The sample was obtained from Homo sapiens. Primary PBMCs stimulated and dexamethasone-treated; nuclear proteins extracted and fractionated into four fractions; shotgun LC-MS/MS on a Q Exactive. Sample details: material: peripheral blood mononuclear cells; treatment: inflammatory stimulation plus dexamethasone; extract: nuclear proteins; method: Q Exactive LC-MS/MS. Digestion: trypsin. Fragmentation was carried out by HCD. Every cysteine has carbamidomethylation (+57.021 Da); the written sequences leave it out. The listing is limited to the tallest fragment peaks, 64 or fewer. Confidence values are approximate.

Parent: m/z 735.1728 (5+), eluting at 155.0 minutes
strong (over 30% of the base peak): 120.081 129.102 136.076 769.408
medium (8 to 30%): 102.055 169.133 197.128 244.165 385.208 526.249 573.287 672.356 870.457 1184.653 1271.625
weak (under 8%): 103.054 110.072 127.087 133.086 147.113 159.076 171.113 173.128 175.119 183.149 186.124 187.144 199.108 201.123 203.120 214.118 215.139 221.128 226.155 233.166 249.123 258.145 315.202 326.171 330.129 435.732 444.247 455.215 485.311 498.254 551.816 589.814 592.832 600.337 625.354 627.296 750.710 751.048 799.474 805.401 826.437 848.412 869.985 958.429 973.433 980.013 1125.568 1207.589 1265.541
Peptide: TGVKVDKATFMVGSYGPRPEEYEFLTPVEEAPK - near certain
Mods: none; Theoretical neutral mass: 3670.8229 Da; Precursor error: +1.3 ppm; Explained intensity: 77%; Backbone bonds with an ion: 16 of 32; Source protein: Rho GDP-dissociation inhibitor 2 (ARHGDIB, P52566); Residues: 132-164; Residues the ladder does not order: T1-G2, K4-V5, K7-A8, T9-M11, V12-E21, Y22-E23, F24-L25
Annotated peaks: 102.06 -> Imm-E, 120.08 -> Imm-F, 129.10 -> y1-H2O, 136.08 -> Imm-Y, 147.11 -> y1, 159.08 -> b2, 169.13 -> PV-CO internal, 171.11 -> TP-CO internal, 187.14 -> LT-CO internal, 197.13 -> PV internal, 199.11 -> TP internal, 215.14 -> LT internal, 221.13 -> TF-CO internal, 226.16 -> y2-H2O, 244.17 -> y2, 249.12 -> TF internal, 258.15 -> b3, 315.20 -> y3, 326.17 -> PVE internal, 330.13 -> EEA internal, 385.21 -> y7^2, 435.73 -> y8^2, 444.25 -> y4, 455.22 -> PVEE internal, 485.31 -> b5, 526.25 -> PVEEA internal, 573.29 -> y5, 589.81 -> b11^2, 600.34 -> b6, 672.36 -> y6, 750.71 -> b21^3, 751.05 -> b21^3+i, 769.41 -> y7, 799.47 -> b8, 870.46 -> y8, 1125.57 -> b21^2, 1271.63 -> b23^2